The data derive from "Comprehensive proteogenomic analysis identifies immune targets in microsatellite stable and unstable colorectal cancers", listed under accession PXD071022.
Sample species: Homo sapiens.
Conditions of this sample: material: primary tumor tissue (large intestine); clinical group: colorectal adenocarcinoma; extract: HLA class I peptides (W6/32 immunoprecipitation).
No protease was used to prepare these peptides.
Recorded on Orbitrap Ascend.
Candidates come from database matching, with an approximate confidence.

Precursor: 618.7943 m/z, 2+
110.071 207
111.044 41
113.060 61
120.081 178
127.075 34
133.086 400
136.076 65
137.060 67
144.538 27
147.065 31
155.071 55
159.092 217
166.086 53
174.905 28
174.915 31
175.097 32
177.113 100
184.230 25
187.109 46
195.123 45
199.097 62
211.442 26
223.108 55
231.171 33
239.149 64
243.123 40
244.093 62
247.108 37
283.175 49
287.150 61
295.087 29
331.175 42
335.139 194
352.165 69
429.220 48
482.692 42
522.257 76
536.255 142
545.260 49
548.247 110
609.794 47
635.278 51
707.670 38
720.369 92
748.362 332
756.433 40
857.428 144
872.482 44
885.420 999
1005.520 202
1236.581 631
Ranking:
1. REFDSLHWF (near certain, 99%)
Formula: C59H77N15O15 | Monoisotopic mass: 1235.5724 Da | Precursor mass error: +1.4 ppm | Explained intensity: 58% | Bond coverage: 5 of 8 | Protein: WASH complex subunit 4 (WASHC4, Q2M389) | Taxon: Homo sapiens | Measured neutral mass: 1235.574 Da | Order not fixed by the main ion series: R1-D4
What each peak is: 110.071 [H immonium]; 120.081 [F immonium]; 159.092 [W immonium]; 166.086 [y1]; 352.165 [y2]; 536.255 [b8²⁺]; 548.247 [b4]; 609.794 [p-H2O²⁺]; 635.278 [b5]; 720.369 [a6]; 748.362 [b6]; 857.428 [a7]; 885.420 [b7]; 1236.581 [p]